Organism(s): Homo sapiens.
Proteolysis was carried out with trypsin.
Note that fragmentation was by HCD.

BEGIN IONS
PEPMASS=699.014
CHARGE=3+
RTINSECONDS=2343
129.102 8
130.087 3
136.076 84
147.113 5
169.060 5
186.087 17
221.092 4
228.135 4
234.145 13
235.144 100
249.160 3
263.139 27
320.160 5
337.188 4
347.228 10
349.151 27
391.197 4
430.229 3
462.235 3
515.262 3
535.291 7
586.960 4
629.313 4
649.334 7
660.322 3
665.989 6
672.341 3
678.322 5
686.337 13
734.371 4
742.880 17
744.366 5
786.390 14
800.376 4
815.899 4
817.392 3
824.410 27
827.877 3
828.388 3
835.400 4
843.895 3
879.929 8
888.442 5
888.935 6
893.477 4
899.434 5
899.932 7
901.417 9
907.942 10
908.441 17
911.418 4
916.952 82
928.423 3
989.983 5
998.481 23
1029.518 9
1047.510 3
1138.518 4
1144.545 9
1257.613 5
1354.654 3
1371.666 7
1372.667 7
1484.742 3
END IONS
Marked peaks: 147.11 y1, 234.15 y2, 347.23 y3, 535.29 y5, 649.33 y6, 786.39 y7, 901.42 y8, 1029.52 y9, 515.26 y9 2+, 1144.55 y10, 1257.61 y11, 629.31 y11 2+, 1371.67 y12, 686.34 y12 2+, 1484.74 y13, 742.88 y13 2+, 824.41 y14 2+, 888.44 y15 2+, 916.95 y16 2+, 998.48 y17 2+, 665.99 y17 3+, 263.14 b2, 320.16 b3, 129.10 y1-H2O, 130.09 y1-NH3, 1354.65 y12-NH3, 734.37 y13-NH3 2+, 815.90 y14-NH3 2+, 879.93 y15-NH3 2+, 907.94 y16-H2O 2+, 908.44 y16-NH3 2+, 800.38 b14-H2O 2+, 235.14 a2, 186.09 int. GQ, 221.09 int. YG, 228.14 int. LN, 349.15 int. YGQ, 391.20 int. YLN, 462.24 int. GQYL, 136.08 imm Y, 1372.67 y12 iso1
Leading candidate: VYGQYLNLDKDHNGMLSK
ID confidence: almost certain, 99%
Could also be: none close
Modifications: none; Formula: C92H143N25O29S; Matched intensity: 87%; Protein match: Serine/threonine-protein phosphatase 2A regulatory subunit B'' subunit gamma (PPP2R3C, Q969Q6); Neutral mass: 2094.020 Da; Residues the ladder does not order: G14-M15